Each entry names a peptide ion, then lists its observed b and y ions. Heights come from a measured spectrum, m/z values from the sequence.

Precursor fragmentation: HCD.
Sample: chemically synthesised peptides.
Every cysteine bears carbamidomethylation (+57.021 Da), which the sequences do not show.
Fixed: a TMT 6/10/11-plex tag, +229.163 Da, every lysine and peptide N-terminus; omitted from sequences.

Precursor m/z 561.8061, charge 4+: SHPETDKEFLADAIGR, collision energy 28
175.119:2 y1
227.634:4 b2^2+
232.140:3 y2
317.202:4 b1
340.682:27 b4^2+
345.224:4 y3
391.206:3 b5^2+
416.262:14 y4
418.568:8 b7^3+
448.719:6 b6^2+
454.261:71 b2
461.582:30 b8^3+
510.605:37 b9^3+
531.289:19 y5
548.300:41 b10^3+
551.314:3 b3
571.979:12 b11^3+
597.654:100 y14^3+
602.326:29 y6
610.321:14 b12^3+
627.348:2 b7^2+
634.000:5 b13^3+
674.893:8 y10^2+
691.869:7 b8^2+
715.410:12 y7
732.406:8 y11^2+
765.404:5 b9^2+
781.404:1 b5
782.930:20 y12^2+
821.946:2 b10^2+
847.452:3 y13^2+
862.478:6 y8
895.978:2 y14^2+
991.521:2 y9

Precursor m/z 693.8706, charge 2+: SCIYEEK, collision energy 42
317.202:37 b1
376.276:85 y1
477.233:100 b2
505.318:53 y2
590.317:57 b3
634.361:33 y3
753.380:38 b4
797.424:42 y4
882.423:38 b5
910.508:9 y5
1011.465:23 b6
1070.539:9 y6

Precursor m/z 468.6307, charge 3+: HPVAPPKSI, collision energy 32
184.118:2 b1^2+
219.134:2 y2
232.645:4 b2^2+
282.179:24 b3^2+
317.697:27 b4^2+
337.226:9 y4^2+
366.224:4 b5^2+
367.229:72 b1
385.752:100 y5^2+
421.271:3 y6^2+
464.282:5 b2
563.350:21 b3
576.392:8 y3
593.379:2 b7^2+
634.387:40 b4
673.445:59 y4
770.497:38 y5
841.534:11 y6

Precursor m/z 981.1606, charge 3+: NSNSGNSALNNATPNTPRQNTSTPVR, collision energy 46
175.119:100 y1
344.213:51 b1
371.240:37 y3
431.245:24 b2
472.288:12 y4
545.288:41 b3
559.320:10 y5
632.320:23 b4
660.367:11 y6
689.342:33 b5
774.410:11 y7
803.385:40 b6
890.417:39 b7
902.469:8 y8
934.472:14 y17^2+
961.454:45 b8
1074.538:8 b9

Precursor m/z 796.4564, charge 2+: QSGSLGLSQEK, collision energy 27
358.229:100 b1
376.276:81 y1
445.261:33 b2
502.282:17 b3
505.318:24 y2
589.314:31 b4
633.377:19 y3
702.398:49 b5
720.409:54 y4
759.420:25 b6
833.493:15 y5
872.504:37 b7
890.514:52 y6
959.536:12 b8
1003.599:11 y7
1087.594:9 b9
1090.631:6 y8
1147.652:17 y9
1216.637:24 b10
1234.684:43 y10